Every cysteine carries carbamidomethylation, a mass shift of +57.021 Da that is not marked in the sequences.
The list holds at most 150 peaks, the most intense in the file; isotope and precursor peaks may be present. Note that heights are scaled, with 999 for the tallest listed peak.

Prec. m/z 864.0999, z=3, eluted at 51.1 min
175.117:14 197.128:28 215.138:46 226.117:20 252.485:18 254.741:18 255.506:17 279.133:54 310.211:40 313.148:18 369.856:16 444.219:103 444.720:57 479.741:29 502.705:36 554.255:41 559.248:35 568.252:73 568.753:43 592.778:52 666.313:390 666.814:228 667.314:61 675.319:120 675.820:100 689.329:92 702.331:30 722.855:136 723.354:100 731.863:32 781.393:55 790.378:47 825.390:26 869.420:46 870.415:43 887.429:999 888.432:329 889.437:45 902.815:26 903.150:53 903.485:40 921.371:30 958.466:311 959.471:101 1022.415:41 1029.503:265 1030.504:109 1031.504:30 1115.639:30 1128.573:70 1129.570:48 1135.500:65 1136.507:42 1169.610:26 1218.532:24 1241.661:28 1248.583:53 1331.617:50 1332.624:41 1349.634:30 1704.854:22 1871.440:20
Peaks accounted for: 175.12 -> y1, 197.13 -> internal TL-H2O, 215.14 -> internal TL, 313.15 -> internal PTGG, 444.22 -> y10(2+), 444.72 -> y10(2+) iso1, 479.74 -> y11(2+), 502.71 -> b8-H2O(2+), 559.25 -> b9-H2O(2+), 568.25 -> b9(2+), 568.75 -> b9(2+) iso1, 666.31 -> b11-H2O(2+), 666.81 -> b11-H2O(2+) iso1, 667.31 -> b11-H2O(2+) iso2, 675.32 -> b11(2+), 675.82 -> b11(2+) iso1, 689.33 -> y8, 722.86 -> b12-H2O(2+), 723.35 -> b12-H2O(2+) iso1, 731.86 -> b12(2+), 781.39 -> b13(2+), 790.38 -> y9, 869.42 -> y10-H2O, 887.43 -> y10, 888.43 -> y10 iso1, 889.44 -> y10 iso2, 921.37 -> b7, 958.47 -> y11, 959.47 -> y11 iso1, 1022.42 -> b8, 1029.50 -> y12, 1030.50 -> y12 iso1, 1031.50 -> y12 iso2, 1128.57 -> y13, 1129.57 -> y13 iso1, 1135.50 -> b9, 1136.51 -> b9 iso1, 1241.66 -> y14, 1248.58 -> b10, 1331.62 -> b11-H2O, 1332.62 -> b11-H2O iso1, 1349.63 -> b11
Likeliest peptide: FCCRPEATLLTLVAAPTGGGNAGTR [99%]
Modifications: only the fixed ones
Formula: C109H180N34O35S2
Precursor mass error: -0.5 ppm
Explained intensity: 88%
Bonds covered: 12 of 24
Precursor neutral mass: 2589.278 Da

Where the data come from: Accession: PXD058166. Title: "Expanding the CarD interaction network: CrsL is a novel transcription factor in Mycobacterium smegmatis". The sample analysed here came from Mycolicibacterium smegmatis. The sample: material: cells; genotype: CarD-FLAG; treatment: anhydrotetracycline induction; dose: 1 ng/mL anhydrotetracycline; time: stationary phase (24 h); medium: Middlebrook 7H9 with 0.2% glycerol and 0.05% Tween 80; extract: anti-FLAG immunoprecipitation eluate. Digestion protease: trypsin. Fragmentation was carried out by HCD, with Orbitrap Fusion Lumos as the instrument.